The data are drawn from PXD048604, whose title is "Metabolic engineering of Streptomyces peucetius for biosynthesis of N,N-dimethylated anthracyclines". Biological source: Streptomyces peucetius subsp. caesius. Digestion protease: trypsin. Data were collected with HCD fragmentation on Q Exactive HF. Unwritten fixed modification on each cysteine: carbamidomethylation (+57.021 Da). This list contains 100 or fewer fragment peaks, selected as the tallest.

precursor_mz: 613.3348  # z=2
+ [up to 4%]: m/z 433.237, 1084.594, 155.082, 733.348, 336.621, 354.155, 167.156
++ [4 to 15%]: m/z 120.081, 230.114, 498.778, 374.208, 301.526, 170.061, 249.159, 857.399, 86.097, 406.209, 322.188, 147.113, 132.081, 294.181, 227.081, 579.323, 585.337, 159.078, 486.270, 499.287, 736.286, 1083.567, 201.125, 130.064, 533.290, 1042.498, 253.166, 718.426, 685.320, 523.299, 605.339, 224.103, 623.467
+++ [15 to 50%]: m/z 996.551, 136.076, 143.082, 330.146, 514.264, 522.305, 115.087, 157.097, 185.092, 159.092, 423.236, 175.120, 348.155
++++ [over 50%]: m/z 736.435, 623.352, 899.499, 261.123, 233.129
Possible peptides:
- AASPYITVTFR (prob. 99%)
Modified residues: none | Formula: C57H88N14O16 | Mass error: +3.9 ppm | Precursor neutral mass: 1224.655 Da | Order taken from the database: none
Ions assigned:
175.12  y1
322.19  y2
423.24  y3
522.31  y4
623.35  y5
736.44  y6
899.50  y7
996.55  y8
498.78  y8++
143.08  b2
230.11  b3
406.21  y3-NH3
605.34  y5-H2O
718.43  y6-H2O
533.29  y9-H2O++
115.09  a2
157.10  SP-CO internal
159.08  AS internal
185.09  SP internal
201.13  TV internal
233.13  PY-CO internal
261.12  PY internal
330.15  SPY-H2O internal
348.16  SPY internal
374.21  PYI internal
86.10  immonium L/I
120.08  immonium F
136.08  immonium Y